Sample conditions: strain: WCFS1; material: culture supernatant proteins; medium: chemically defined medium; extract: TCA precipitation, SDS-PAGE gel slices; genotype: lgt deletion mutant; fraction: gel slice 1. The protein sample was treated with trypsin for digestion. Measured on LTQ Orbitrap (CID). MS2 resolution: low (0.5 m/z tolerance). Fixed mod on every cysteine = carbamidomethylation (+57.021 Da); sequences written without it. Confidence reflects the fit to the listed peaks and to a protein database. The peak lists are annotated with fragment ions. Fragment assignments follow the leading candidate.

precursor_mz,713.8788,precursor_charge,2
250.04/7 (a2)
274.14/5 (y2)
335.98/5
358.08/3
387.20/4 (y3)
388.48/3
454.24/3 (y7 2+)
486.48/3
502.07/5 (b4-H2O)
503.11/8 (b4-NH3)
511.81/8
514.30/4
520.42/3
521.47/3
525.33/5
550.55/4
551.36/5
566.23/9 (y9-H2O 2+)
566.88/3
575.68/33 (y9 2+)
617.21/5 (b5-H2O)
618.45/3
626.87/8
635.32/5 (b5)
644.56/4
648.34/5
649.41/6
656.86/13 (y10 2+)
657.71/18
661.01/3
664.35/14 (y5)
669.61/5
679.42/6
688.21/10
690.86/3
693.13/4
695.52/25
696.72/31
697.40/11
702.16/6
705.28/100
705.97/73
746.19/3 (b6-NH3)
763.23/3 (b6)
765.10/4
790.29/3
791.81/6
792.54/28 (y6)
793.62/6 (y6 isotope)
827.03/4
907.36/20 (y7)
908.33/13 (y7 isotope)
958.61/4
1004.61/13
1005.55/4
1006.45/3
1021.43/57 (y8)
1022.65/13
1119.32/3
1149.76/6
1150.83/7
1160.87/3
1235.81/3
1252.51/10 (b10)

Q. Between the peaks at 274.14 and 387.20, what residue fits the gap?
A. Gap 113.06: leucine or isoleucine (L/I), residue mass 113.08.

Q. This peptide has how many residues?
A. A total of 11 residues.

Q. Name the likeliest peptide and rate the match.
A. NYKNDKNYLVR (99%)

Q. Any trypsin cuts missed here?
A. 2 missed, following K3 and K6.

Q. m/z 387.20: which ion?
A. The ion observed at m/z 387.20 is y3. It represents the last 3 residues (LVR), charge 1+.

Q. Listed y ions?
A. y2, y3, y5, y6, y7, y8, y9 and y10.

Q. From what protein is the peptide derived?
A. Oligopeptide ABC transporter, substrate binding protein (oppA, F9UN51), residues 275 to 285.